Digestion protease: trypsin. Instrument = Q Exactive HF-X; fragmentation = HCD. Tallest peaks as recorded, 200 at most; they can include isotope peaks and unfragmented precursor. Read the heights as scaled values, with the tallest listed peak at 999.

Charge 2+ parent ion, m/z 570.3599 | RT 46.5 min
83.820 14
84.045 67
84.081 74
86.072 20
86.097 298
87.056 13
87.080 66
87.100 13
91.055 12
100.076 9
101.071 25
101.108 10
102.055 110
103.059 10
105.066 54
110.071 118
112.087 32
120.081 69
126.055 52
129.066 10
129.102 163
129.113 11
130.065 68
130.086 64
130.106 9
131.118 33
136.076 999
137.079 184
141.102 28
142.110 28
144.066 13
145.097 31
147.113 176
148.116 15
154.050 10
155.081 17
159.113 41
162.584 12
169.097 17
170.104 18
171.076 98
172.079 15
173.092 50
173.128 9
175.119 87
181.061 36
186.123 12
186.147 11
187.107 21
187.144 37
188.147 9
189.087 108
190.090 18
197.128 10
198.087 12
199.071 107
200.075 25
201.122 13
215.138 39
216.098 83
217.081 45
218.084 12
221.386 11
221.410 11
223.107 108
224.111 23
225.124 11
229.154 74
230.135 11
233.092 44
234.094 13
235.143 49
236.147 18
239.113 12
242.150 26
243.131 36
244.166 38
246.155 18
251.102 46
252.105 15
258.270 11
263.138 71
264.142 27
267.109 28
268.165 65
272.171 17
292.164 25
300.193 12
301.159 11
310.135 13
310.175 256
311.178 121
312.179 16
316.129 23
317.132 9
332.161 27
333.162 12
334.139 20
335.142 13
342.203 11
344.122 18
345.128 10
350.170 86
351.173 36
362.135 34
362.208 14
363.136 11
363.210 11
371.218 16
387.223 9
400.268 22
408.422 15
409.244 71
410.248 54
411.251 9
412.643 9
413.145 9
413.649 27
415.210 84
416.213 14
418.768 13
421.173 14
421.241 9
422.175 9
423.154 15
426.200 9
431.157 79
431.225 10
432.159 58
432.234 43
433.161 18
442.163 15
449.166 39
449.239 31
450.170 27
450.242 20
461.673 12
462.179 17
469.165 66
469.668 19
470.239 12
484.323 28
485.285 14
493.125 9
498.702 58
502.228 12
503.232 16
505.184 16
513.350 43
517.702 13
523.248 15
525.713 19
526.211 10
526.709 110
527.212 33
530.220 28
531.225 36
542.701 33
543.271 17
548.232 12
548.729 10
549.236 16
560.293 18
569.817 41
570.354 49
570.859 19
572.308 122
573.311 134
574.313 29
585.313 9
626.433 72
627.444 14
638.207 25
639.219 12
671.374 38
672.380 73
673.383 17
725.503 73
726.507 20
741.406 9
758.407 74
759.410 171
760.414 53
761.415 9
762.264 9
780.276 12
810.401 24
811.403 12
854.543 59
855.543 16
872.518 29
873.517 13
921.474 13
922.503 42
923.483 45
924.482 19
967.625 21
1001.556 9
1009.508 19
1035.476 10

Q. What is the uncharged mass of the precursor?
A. 1138.705 Da, the result of (m/z minus 1.00728) times 2.

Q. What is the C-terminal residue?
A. Lysine (K)

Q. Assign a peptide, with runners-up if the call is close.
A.
1) ATLEVILRPK 0.99

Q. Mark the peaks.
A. 84.05 = imm. E-H2O, 84.08 = imm. K-NH3, 86.10 = imm. L/I, 87.10 = imm. L/I isotope, 101.11 = imm. K, 102.06 = imm. E, 103.06 = imm. E isotope, 112.09 = imm. R-NH3, 129.10 = y1-H2O, 129.11 = imm. R, 130.09 = y1-NH3, 145.10 = a2, 147.11 = y1, 148.12 = y1 isotope, 155.08 = b2-H2O, 173.09 = b2, 244.17 = y2, 268.17 = b3-H2O, 400.27 = y3, 418.77 = y7-H2O++, 484.32 = y8++, 513.35 = y4, 626.43 = y5, 725.50 = y6, 726.51 = y6 isotope, 854.54 = y7, 855.54 = y7 isotope, 967.63 = y8
Likely also present: ESYSVYVYK, 2+, precursor 569.28. Ions: 217.08 = b2, 310.18 = y2, 409.24 = y3, 572.31 = y4, 671.37 = y5, 758.41 = y6, 921.47 = y7